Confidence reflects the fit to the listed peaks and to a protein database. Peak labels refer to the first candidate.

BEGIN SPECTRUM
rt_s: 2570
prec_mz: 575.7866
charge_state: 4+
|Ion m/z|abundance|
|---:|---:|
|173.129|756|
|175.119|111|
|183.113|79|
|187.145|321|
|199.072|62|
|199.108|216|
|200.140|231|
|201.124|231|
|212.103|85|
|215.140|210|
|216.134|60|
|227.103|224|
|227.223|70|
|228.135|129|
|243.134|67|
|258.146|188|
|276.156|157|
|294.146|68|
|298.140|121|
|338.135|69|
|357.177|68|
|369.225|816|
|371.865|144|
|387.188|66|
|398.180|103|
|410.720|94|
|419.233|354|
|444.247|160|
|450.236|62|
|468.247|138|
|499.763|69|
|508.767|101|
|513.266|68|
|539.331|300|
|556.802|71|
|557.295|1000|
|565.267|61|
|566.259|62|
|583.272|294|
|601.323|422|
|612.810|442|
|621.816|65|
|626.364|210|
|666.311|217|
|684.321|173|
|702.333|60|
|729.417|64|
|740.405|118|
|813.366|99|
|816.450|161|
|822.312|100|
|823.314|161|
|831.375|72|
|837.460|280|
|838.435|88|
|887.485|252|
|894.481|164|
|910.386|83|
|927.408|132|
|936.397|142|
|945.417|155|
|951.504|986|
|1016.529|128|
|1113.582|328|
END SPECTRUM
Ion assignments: y2-H2O at 258.146 | y2 at 276.156 | internal PEA at 298.140 | internal ENI at 357.177 | y10+++ at 371.865 | y3-H2O at 387.188 | y8++ at 444.247 | b4-H2O at 468.247 | y9-H2O++ at 499.763 | y9++ at 508.767 | internal PEASK at 513.266 | y10++ at 557.295 | b5-H2O at 583.272 | y5 at 601.323 | y11-H2O++ at 612.810 | y11++ at 621.816 | b6-H2O at 684.321 | b6 at 702.333 | y6 at 729.417 | b7-H2O at 813.366 | y7 at 816.450 | b7 at 831.375 | y8 at 887.485 | b8-H2O at 927.408 | b8 at 945.417 | y9 at 1016.529 | y10 at 1113.582
Leading candidate: EDKLDTENIEPEASKPVEQ[+0.9840]K (almost certain, 99%)
PTMs: deamidation on Q19 | Calculated mass: 2299.1067 Da | Mass error: +4.6 ppm | Intensity explained: 41% | Backbone bonds with an ion: 11 of 19 | Protein's organism: Danio rerio | Order not shown by the fragments: E1-T6, P16-E18, Q19-K20

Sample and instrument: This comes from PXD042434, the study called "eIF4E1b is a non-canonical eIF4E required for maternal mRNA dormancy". Taxonomy: Danio rerio. The proteins had been digested by trypsin. MS/MS fragmentation: HCD.